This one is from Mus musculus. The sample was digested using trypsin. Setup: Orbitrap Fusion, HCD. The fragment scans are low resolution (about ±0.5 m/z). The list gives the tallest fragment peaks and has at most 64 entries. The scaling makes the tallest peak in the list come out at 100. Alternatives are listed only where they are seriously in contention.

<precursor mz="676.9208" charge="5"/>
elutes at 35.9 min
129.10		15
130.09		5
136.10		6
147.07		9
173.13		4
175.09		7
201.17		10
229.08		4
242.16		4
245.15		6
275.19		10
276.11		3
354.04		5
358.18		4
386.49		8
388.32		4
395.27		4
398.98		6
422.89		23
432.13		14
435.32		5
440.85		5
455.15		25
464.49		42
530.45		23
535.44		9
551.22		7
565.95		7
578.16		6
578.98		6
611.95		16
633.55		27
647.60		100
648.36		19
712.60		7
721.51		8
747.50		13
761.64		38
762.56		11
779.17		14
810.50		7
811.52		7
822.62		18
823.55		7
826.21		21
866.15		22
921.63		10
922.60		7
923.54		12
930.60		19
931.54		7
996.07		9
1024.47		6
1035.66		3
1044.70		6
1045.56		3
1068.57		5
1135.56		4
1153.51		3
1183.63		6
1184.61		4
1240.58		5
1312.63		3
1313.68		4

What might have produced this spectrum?
1) RYVSGKRPDYAPMESSDEEDEEFQFIKK (confidence 0.99)

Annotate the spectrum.
a1 or y1-H2O: 129.10
Imm-Y: 136.10
y1: 147.07
y2: 275.19
y3: 388.32
b9^2+: 530.45
y4: 535.44
b10^2+: 611.95
b11^2+ or b17^3+: 647.60
y11^2+: 721.51
b13^2+: 761.64
y12^2+: 779.17
y6: 810.50
y13^2+: 822.62
b14^2+: 826.21
y14^2+: 866.15
y15-H2O^2+ or y7-H2O: 921.63
y15^2+: 930.60
y16^2+: 996.07
y17^2+: 1044.70
y8: 1068.57
y9: 1183.63
y9 iso1: 1184.61
y10: 1312.63

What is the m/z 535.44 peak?
Peak at m/z 535.44, assigned y4: the last 4 residues (FIKK), charge 1+.